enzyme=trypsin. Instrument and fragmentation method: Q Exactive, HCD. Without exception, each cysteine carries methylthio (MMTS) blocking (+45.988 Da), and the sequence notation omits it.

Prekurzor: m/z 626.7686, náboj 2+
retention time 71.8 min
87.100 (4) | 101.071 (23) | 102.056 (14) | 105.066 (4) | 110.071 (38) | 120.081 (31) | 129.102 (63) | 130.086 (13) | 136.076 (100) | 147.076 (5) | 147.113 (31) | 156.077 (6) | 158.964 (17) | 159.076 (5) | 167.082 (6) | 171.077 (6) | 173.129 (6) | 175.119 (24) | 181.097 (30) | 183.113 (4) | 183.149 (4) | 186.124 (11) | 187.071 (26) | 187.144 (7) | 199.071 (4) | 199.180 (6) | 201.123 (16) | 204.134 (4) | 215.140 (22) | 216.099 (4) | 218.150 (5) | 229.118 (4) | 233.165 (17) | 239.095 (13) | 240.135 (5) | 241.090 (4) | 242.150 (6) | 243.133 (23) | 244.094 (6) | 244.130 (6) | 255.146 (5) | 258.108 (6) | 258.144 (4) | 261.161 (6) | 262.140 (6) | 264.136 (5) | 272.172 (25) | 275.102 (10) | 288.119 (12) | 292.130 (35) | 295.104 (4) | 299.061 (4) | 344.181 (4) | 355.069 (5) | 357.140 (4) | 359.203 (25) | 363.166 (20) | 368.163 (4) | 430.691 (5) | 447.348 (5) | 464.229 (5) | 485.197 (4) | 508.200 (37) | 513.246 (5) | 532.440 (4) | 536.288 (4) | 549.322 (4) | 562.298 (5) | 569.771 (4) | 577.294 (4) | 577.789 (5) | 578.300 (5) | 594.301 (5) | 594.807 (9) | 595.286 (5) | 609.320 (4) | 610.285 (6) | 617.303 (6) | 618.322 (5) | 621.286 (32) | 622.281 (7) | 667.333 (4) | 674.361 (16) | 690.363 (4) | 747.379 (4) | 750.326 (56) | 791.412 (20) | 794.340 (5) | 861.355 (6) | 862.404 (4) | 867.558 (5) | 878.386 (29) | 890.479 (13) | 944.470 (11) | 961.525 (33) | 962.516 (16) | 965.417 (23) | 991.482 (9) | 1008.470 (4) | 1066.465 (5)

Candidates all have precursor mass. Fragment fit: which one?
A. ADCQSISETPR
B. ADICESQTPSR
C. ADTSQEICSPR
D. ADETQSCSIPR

Choose C, ADTSQEICSPR.

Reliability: near certain, 99%
Interpreted peaks:
ion	m/z
immonium Q	101.071
immonium E	102.056
a2	159.076
y1	175.119
b2	187.071
y2-NH3	255.146
y2	272.172
b3	288.119
b4-H2O	357.140
y3	359.203
y7-H2O 2+	430.691
b5-H2O	485.197
y4	508.200
y5	621.286
y6	750.326
y7-NH3	861.355
y7	878.386
y8	965.417
y9	1066.465